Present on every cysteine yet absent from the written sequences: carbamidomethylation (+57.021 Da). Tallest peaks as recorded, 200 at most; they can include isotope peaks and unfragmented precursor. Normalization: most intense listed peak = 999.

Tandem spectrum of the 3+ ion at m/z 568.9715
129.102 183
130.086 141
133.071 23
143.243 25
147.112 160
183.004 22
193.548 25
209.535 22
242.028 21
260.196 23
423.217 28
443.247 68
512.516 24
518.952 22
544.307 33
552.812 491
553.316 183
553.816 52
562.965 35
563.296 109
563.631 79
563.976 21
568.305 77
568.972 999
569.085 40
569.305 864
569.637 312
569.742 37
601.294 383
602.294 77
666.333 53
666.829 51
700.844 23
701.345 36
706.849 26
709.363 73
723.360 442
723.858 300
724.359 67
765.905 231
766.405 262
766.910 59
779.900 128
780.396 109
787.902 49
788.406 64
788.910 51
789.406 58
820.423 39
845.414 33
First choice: ISERDKRPEGYNLK
Reliability: very likely
Matched intensity: 78%; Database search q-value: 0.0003
Peak assignments: 129.102 (y1-H2O) | 130.086 (y1-NH3) | 147.112 (y1) | 260.196 (y2) | 443.247 (b7²⁺) | 544.307 (y9-NH3²⁺) | 552.812 (y9²⁺) | 553.316 (y9²⁺ M+1) | 553.816 (y9²⁺ M+2) | 562.965 (parent-H2O³⁺) | 563.296 (parent-NH3³⁺) | 563.631 (parent-NH3³⁺ M+1) | 568.972 (parent³⁺) | 569.305 (parent³⁺ M+1) | 569.637 (parent³⁺ M+2) | 601.294 (b5) | 602.294 (b5 M+1) | 666.333 (b11²⁺) | 723.360 (y6) | 724.359 (y6 M+1) | 779.900 (b13²⁺) | 780.396 (b13²⁺ M+1) | 787.902 (y13-NH3²⁺) | 788.406 (y13-NH3²⁺ M+1) | 788.910 (y13-NH3²⁺ M+2) | 789.406 (y13-NH3²⁺ M+3) | 820.423 (y7)

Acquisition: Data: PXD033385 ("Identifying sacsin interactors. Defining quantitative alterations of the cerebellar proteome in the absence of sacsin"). Species in the dataset: Homo sapiens and Mus musculus. Digestion was done with trypsin. MS/MS fragmentation: HCD.